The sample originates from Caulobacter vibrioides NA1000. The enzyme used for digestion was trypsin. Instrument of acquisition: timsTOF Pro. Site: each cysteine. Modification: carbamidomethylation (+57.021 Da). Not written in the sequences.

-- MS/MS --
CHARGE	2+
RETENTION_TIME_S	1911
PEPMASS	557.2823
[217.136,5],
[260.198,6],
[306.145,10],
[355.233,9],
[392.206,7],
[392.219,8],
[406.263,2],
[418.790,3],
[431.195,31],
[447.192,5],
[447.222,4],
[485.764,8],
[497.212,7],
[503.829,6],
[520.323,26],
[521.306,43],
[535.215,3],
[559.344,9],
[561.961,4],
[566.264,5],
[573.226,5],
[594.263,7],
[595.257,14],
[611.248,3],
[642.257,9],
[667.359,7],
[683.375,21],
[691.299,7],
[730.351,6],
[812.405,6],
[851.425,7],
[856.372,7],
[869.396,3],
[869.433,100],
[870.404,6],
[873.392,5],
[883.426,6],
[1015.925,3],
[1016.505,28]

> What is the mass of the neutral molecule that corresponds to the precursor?
First m/z − 1.00728, then × 2: 1112.550 Da.

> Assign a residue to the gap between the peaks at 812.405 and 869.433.
The gap amounts to 57.028; the matching residue is glycine (G) at residue mass 57.021.

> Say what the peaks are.
- y2, 260.198
- y4, 520.323
- y5, 683.375
- y6, 812.405
- y7, 869.433
- y8, 1016.505
- b4, 431.195
- b5, 594.263
- b6, 691.299
- y7-H2O, 851.425
- a2, 217.136
- a5, 566.264

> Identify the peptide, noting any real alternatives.
* PFGEYPYLK (0.99)

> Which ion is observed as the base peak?
Ion: y7. m/z: 869.433. Corresponds to the last 7 residues (GEYPYLK), charge 1+.

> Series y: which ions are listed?
y2, y4, y5, y6, y7 and y8.

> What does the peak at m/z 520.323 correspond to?
m/z 520.323 is y4: the last 4 residues (PYLK), charge 1+.